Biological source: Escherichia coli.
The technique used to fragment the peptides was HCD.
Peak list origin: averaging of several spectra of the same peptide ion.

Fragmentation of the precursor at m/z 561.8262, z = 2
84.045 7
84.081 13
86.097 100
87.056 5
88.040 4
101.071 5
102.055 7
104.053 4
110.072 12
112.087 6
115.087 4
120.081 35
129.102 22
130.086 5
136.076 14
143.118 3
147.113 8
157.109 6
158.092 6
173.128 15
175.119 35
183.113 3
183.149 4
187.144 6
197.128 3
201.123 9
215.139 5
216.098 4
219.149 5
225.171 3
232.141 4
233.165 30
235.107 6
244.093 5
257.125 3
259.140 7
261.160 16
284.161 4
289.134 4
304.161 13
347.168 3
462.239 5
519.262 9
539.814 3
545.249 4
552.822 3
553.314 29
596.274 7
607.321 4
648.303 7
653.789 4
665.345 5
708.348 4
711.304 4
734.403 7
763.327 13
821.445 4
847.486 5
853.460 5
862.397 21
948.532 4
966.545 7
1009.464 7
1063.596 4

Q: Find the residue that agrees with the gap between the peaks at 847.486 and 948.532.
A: The spacing comes out at 101.046. That corresponds to threonine (T), residue mass 101.048.

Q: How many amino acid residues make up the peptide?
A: The peptide has 9 residues.

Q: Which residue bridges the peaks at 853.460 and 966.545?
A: The gap equals 113.085 and corresponds to leucine or isoleucine (L/I), which has a residue mass of 113.084.

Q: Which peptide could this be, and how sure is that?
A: RLMYVALTR, almost certain

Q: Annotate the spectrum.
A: 86.097 imm(L/I), 175.119 y1, 553.314 precursor-NH3^2, 136.076 imm(Y), 734.403 b6, 966.545 y8, 259.140 y2-NH3, 157.109 y1-H2O, 158.092 y1-NH3, 112.087 imm(R-NH3), 853.460 y7, 847.486 b7, 104.053 imm(M), 948.532 b8, 552.822 precursor-H2O^2

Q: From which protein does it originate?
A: DNA helicase IV (helD, P15038), residues 644 to 652.

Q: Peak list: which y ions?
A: y1, y7 and y8.

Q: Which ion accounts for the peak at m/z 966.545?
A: m/z 966.545 is y8: the last 8 residues (LMYVALTR), charge 1+.